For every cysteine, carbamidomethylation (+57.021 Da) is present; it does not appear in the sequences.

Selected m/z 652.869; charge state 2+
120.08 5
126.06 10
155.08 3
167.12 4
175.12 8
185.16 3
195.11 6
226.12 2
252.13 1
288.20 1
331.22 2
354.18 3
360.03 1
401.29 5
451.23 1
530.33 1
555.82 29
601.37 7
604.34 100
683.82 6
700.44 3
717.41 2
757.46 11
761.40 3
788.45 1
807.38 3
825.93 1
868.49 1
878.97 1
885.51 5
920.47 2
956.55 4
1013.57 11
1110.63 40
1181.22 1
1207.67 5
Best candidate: PPPGAQGVAELLR
Assignment confidence: 0.99
Elemental formula: C58H97N17O17 | Explained intensity: 87% | Taxon: Homo sapiens | Order taken from the database: none
Fragment annotation: internal-PG = 155.08, a2 = 167.12, y1 = 175.12, b2 = 195.11, internal-PGA = 226.12, internal-PPG = 252.13, y2 = 288.20, internal-PGAQ = 354.18, y3 = 401.29, internal-PPGAQ = 451.23, y4 = 530.33, y11++ = 555.82, y5 = 601.37, y12++ = 604.34, y6 = 700.44, y7 = 757.46, y8-NH3 = 868.49, y8 = 885.51, y9 = 956.55, y10 = 1013.57, y11 = 1110.63, y12 = 1207.67

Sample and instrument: Sample origin: Homo sapiens. Fragmentation technique: HCD.